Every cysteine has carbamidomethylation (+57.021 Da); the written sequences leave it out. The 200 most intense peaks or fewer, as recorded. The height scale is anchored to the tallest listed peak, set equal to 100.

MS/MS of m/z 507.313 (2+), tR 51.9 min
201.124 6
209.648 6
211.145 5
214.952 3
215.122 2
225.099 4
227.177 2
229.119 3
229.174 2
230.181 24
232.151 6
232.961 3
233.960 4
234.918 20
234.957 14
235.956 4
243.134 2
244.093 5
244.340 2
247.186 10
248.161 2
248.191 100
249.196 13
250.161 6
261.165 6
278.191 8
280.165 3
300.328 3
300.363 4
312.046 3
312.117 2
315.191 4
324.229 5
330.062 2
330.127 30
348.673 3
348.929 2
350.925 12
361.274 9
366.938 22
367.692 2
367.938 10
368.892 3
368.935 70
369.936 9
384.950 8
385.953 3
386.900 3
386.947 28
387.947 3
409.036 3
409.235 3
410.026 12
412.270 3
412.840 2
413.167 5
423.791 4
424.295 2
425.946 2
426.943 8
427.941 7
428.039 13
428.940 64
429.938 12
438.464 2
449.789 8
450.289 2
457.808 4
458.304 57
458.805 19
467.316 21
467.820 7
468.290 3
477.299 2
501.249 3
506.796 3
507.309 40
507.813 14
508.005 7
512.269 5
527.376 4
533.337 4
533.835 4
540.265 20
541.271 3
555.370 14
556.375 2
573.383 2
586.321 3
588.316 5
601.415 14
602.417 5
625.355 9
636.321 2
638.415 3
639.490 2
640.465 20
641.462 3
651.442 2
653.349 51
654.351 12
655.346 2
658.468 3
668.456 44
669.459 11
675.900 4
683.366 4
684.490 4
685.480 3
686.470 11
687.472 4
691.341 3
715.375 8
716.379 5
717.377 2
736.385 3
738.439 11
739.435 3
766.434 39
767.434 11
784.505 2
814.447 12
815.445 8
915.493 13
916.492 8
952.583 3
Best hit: R(+6)S(ph)PILLPK(+4)
Estimated confidence: high
Elemental formula: C37[13C]6H75[2H]4N12O13P
Calculated monoisotopic mass: 1012.6080 Da
Share of listed intensity explained: 39%
Bonds covered: 4 of 7
Source protein: Protein bicaudal D homolog 2 (BICD2, Q8TD16)
Organism: Homo sapiens
Neutral mass: 1012.611 Da
Order taken from the database: R1-S2, P3-I4, P7-K8
Annotation: 230.18 y2-H2O, 232.15 b2-H3PO4, 248.19 y2, 249.20 y2 isotope, 278.19 b5-H3PO4++, 312.12 b2-H2O, 324.23 internal PIL, 330.13 b2, 361.27 y3, 507.31 p++, 507.81 p++ isotope, 512.27 a4, 540.27 b4, 541.27 b4 isotope, 555.37 b5-H3PO4, 556.38 b5-H3PO4 isotope, 625.36 a5, 636.32 b5-NH3, 653.35 b5, 654.35 b5 isotope, 668.46 b6-H3PO4, 669.46 b6-H3PO4 isotope, 738.44 a6, 739.44 a6 isotope, 766.43 b6, 767.43 b6 isotope

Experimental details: Source organism: Homo sapiens. Recorded for this sample: strain: Jurkat (CD22BBz CAR clone) co-incubated with NALM6; material: cells; time: 15 min co-incubation; extract: phosphopeptides (TiO2 and Fe-NTA enrichment); fraction: high pH fraction 11. Digest: trypsin. Spectra from Q Exactive HF-X, fragmentation method HCD.